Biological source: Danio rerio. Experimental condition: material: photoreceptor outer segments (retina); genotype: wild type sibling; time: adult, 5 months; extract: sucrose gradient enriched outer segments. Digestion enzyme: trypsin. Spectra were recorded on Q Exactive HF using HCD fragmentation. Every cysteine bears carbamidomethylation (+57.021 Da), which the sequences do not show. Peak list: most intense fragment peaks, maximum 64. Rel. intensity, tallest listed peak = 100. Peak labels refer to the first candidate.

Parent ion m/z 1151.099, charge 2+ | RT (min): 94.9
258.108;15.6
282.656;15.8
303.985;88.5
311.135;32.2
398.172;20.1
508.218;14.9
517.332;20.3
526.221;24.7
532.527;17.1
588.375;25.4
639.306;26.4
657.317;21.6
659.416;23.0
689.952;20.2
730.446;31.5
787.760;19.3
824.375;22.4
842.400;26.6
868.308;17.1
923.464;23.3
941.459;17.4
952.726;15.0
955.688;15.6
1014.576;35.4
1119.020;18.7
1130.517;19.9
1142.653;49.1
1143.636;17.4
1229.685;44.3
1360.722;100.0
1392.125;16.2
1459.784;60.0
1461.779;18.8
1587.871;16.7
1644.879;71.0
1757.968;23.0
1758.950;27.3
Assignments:
y15 1360.722
y19 1644.879
y16 1459.784
y13 1142.653
y14 1229.685
y11 1014.576
b3-H2O 311.135
y8 730.446
b9 842.400
b6-H2O 639.306
y6 588.375
b5-H2O 526.221
b10-H2O 923.464
y7 659.416
y20 1757.968
b9-H2O 824.375
b6 657.317
y5 517.332
b4-H2O 398.172
b10 941.459
y18 1587.871
b2 258.108
Peptide call: EQASQLGGAVMSGAGNIAAATGLVK, very high
PTMs: none; Chemical formula: C96H165N29O34S; Explained intensity: 68%; Backbone bonds with an ion: 13 of 24; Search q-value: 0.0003; Observed mass: 2300.183 Da; Residues whose order the peaks leave open: E1-Q2, A3-Q5, G8-A9, G13-A14, G15-I17, T21-K25